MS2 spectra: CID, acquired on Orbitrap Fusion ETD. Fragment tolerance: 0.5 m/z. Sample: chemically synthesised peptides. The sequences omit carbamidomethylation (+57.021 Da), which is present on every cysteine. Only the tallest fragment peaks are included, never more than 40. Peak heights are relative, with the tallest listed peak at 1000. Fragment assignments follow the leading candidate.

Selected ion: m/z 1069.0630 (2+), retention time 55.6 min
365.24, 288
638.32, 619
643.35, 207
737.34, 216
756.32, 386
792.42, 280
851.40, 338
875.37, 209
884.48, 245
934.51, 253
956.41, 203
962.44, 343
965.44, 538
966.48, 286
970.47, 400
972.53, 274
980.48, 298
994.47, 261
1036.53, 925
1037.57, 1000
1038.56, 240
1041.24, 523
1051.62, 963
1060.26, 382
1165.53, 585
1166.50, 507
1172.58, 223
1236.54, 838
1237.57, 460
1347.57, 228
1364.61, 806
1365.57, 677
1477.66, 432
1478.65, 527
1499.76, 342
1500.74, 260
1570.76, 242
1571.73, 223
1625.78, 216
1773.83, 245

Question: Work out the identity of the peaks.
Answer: 365.24 (y3), 638.32 (y5), 737.34 (y6), 851.40 (y7), 965.44 (y8), 1036.53 (y9), 1165.53 (y10), 1236.54 (y11), 1364.61 (y12), 1477.66 (y13), 972.53 (b9), 1172.58 (b11), 1499.76 (b14), 1347.57 (y12-NH3), 643.35 (b6-NH3), 756.32 (b7-NH3), 884.48 (b8-NH3), 1060.26 (prec-H2O++), 966.48 (y8 isotope), 1166.50 (y10 isotope), 1237.57 (y11 isotope), 1365.57 (y12 isotope), 1500.74 (b14 isotope)

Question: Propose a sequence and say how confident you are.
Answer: ALNTFIIQAEANNVCIAFK (confidence 99%)

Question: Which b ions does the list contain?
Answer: b9, b11 and b14.

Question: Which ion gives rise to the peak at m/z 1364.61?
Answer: The peak at m/z 1364.61 belongs to y12, i.e. the last 12 residues (QAEANNVCIAFK), charge 1+.

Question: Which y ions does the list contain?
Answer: y3, y5, y6, y7, y8, y9, y10, y11, y12 and y13.